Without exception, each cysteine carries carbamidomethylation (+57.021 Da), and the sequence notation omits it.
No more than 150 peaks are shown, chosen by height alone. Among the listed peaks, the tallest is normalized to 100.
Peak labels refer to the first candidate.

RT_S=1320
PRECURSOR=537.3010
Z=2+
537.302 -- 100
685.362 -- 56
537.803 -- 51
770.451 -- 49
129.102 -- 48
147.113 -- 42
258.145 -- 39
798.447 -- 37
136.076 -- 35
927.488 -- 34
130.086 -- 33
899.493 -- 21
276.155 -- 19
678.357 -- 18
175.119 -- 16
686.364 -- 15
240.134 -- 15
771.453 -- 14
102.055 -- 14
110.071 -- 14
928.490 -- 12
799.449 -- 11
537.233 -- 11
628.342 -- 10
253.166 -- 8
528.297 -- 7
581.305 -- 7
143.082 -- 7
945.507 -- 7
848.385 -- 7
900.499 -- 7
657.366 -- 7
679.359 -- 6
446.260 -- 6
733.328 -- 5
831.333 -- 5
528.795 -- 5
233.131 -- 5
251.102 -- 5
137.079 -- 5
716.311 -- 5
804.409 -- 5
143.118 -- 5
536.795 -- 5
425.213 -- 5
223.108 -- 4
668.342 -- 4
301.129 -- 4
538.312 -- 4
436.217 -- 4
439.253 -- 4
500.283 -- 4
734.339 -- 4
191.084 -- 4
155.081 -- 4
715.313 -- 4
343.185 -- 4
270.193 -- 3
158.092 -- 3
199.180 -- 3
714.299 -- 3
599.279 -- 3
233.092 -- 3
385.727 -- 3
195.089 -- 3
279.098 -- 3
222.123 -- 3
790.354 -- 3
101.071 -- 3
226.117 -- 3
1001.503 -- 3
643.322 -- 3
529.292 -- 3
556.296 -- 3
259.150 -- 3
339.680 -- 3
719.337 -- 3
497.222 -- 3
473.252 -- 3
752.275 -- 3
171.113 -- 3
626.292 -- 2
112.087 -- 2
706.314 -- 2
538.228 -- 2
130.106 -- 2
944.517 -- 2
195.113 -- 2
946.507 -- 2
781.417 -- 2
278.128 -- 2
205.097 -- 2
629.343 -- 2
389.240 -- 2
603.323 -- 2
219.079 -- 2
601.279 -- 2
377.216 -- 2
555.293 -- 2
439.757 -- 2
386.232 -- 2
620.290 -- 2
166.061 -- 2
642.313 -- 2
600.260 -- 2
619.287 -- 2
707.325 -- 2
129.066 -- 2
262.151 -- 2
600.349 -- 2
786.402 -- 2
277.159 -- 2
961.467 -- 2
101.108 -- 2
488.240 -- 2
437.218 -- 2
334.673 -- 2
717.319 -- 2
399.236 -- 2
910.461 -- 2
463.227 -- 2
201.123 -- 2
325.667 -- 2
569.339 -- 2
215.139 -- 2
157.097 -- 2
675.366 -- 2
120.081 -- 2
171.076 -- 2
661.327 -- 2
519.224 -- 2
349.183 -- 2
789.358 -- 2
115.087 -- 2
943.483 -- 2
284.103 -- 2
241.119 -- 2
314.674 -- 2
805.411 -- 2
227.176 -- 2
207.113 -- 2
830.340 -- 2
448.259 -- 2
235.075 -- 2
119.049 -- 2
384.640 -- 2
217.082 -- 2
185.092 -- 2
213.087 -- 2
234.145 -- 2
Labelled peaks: 147.11: y(1)+; 276.16: y(2)+; 389.24: y(3)+; 446.26: y(4)+; 675.37: y(6)+; 804.41: y(7)+; 270.19: b(2)+; 399.24: b(3)+; 500.28: b(4)+; 628.34: b(5)+; 314.67: b(5)++; 685.36: b(6)+; 343.19: b(6)++; 798.45: b(7)+; 927.49: b(8)+; 129.10: y(1)-H2O+; 130.09: y(1)-NH3+; 258.15: y(2)-H2O+; 786.40: y(7)-H2O+; 943.48: y(8)-NH3+; 253.17: b(2)-NH3+; 668.34: b(6)-NH3+; 334.67: b(6)-NH3++; 781.42: b(7)-NH3+; 910.46: b(8)-NH3+; 600.35: a(5)+; 657.37: a(6)+; 770.45: a(7)+; 899.49: a(8)+; 528.30: precursor-H2O++; 537.30: precursor++; 143.12: int. GI-CO; 171.11: int. GI; 101.07: Imm-Q; 101.11: Imm-K; 102.06: Imm-E; 112.09: Imm-R-NH3; 130.11: y(1)-H2O+ 13C; 259.15: y(2)-H2O+ 13C; 277.16: y(2)+ 13C; 528.80: precursor-H2O++ 13C; 529.29: precursor-H2O++ 13C2; 537.80: precursor++ 13C; 629.34: b(5)+ 13C; 686.36: b(6)+ 13C; 771.45: a(7)+ 13C; 799.45: b(7)+ 13C; 805.41: y(7)+ 13C; 900.50: a(8)+ 13C; 928.49: b(8)+ 13C
Candidate: LRETQGIEK
Certainty: confident
Also possible: n/a
Mods: none
Precursor mass error: -0.2 ppm
Organism: Homo sapiens
Precursor neutral mass: 1072.587 Da
Order not shown by the fragments: L1-R2

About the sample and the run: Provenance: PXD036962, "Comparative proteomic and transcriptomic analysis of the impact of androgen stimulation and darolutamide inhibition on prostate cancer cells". The sample comes from Homo sapiens. Recorded for this sample: strain: VCaP; material: prostate cancer cell line. Digestion of the proteins employed trypsin. Measured on Q Exactive Plus (HCD).